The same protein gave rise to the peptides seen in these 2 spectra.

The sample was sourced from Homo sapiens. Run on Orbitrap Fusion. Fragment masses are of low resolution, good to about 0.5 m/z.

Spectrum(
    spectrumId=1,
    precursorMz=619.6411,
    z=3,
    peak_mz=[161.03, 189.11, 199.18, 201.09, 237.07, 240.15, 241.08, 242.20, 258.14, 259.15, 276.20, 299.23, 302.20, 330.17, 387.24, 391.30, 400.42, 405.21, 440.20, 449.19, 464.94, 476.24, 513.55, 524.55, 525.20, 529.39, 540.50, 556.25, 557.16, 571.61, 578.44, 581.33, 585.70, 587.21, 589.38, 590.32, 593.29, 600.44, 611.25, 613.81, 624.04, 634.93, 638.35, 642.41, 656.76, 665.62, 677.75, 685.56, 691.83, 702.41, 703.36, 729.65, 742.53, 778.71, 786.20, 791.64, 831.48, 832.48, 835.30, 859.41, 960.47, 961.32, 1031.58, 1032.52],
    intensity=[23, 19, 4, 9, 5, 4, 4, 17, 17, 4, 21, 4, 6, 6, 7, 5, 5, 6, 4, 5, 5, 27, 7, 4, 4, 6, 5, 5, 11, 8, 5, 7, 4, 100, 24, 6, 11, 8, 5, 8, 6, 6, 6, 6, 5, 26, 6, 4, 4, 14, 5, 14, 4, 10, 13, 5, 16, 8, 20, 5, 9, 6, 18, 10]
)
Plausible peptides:
1. GMLKT[Phospho]SKAEELLAEEK - 0.90
2. GMLKTS[Phospho]KAEELLAEEK - 0.10
Marked peaks (best match): 587.21: parent-H3PO4^3, 476.24: y(4), 665.62: y(12)-H3PO4^2, 589.38: y(5), 161.03: a(2), 276.20: y(2), 835.30: y(14)^2, 189.11: b(2), 1031.58: y(9), 258.14: y(2)-H2O, 831.48: y(7), 702.41: y(6), 729.65: y(13)-H3PO4^2, 786.20: y(14)-H3PO4^2, 557.16: y(14)^3, 593.29: b(5)-H2O, 778.71: y(13)^2, 1032.52: y(9) iso1, 960.47: y(8), 600.44: b(6)-H3PO4, 832.48: y(7) iso1, 961.32: y(8) iso1, 590.32: y(5) iso1, 405.21: y(3), 624.04: y(11)^2, 529.39: b(10)-H3PO4^2, 642.41: b(12)-H3PO4^2, 302.20: b(3), 634.93: b(11)^2, 578.44: b(10)^2, 703.36: y(6) iso1, 611.25: b(5), 464.94: b(9)-H3PO4^2, 791.64: b(14)^2, 400.42: b(8)-H3PO4^2, 449.19: b(8)^2, 742.53: b(14)-H3PO4^2

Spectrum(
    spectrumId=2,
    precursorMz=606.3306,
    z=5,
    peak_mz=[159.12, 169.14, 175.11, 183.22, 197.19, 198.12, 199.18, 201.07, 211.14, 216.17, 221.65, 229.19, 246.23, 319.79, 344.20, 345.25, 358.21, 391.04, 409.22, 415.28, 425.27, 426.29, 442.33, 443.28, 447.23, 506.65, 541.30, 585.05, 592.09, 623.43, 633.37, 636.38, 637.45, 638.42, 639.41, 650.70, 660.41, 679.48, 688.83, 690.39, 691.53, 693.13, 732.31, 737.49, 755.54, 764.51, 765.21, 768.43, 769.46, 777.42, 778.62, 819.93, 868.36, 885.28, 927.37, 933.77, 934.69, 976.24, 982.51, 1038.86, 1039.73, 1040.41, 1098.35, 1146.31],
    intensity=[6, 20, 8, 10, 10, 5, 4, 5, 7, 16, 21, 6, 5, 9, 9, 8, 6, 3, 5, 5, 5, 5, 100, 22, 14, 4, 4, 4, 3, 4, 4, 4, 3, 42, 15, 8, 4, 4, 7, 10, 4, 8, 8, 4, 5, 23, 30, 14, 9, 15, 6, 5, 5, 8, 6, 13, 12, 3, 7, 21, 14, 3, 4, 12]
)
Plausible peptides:
1. SKPIPIM[Oxidation]PAS[Phospho]PQKGHAVNLLDVPVPVAR - 0.98
Marked peaks: 442.33: y(4), 638.42: y(6), 443.28: y(4) iso1, 221.65: y(4)^2, 216.17: b(2), 639.41: y(6) iso1, 1146.31: b(21)^2, 319.79: y(6)^2, 693.13: y(19)^3, 175.11: y(1), 650.70: b(18)^3, 229.19: y(2)-NH3, 409.22: b(4)-NH3, 246.23: y(2), 425.27: y(4)-NH3, 819.93: b(16)-H3PO4^2, 636.38: b(6), 623.43: b(12)-H3PO4^2, 541.30: y(5), 737.49: y(7)

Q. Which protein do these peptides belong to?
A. Dynamin-1-like protein (DNM1L, O00429).

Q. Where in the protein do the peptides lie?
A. GMLKTSKAEELLAEEK (591-606), SKPIPIMPASPQKGHAVNLLDVPVPVAR (607-634).

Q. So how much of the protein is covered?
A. The peptides include 44 of the 736 residues of the protein (6%).